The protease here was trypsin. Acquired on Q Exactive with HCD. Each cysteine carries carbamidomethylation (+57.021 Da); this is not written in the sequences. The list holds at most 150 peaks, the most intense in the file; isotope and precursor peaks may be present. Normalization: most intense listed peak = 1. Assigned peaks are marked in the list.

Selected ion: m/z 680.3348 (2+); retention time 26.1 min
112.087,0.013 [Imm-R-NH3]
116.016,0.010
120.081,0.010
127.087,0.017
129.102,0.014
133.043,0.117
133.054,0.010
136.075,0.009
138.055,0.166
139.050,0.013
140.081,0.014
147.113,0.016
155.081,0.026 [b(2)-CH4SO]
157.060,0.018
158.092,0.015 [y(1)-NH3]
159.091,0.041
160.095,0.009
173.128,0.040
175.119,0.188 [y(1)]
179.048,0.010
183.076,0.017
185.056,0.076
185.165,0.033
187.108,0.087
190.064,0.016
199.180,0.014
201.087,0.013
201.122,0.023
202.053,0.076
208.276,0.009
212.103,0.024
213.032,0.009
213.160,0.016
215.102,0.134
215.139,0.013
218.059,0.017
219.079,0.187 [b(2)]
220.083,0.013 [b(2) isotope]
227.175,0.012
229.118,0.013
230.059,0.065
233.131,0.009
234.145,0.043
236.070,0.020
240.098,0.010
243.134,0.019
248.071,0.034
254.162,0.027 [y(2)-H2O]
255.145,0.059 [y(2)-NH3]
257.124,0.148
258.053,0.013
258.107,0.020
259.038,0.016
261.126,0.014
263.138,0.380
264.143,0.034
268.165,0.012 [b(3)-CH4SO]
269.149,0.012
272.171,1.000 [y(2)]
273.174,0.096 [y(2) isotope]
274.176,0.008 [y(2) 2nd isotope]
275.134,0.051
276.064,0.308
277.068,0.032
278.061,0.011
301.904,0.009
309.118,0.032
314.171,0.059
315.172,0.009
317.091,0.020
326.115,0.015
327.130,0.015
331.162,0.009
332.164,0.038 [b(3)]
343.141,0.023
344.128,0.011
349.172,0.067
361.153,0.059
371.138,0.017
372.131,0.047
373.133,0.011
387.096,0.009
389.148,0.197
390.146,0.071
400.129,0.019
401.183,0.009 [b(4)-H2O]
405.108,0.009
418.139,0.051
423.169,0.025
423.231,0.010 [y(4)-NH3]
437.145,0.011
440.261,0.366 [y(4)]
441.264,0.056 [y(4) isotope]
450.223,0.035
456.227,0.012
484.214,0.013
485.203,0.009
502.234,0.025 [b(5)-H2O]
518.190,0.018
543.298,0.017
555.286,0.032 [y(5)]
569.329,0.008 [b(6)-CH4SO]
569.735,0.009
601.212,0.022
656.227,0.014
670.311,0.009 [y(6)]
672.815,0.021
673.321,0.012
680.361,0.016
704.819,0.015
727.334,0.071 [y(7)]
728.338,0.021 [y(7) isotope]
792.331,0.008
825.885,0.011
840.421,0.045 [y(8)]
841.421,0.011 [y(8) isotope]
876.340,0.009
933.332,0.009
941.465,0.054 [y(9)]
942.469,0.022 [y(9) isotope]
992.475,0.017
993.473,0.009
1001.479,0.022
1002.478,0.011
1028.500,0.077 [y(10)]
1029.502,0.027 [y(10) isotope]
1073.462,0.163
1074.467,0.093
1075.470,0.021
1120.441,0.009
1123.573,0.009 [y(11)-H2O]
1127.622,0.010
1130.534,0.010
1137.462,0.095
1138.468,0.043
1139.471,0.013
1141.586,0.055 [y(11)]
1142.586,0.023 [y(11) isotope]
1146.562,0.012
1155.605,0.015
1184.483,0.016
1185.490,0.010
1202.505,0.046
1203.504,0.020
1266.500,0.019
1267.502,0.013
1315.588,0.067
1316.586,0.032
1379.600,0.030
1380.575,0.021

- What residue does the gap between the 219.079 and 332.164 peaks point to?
  For a gap of 113.085, the match is leucine or isoleucine (L/I), with residue mass 113.084.

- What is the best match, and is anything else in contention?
    AM[Oxidation]LSTLGDDPAPR [99%]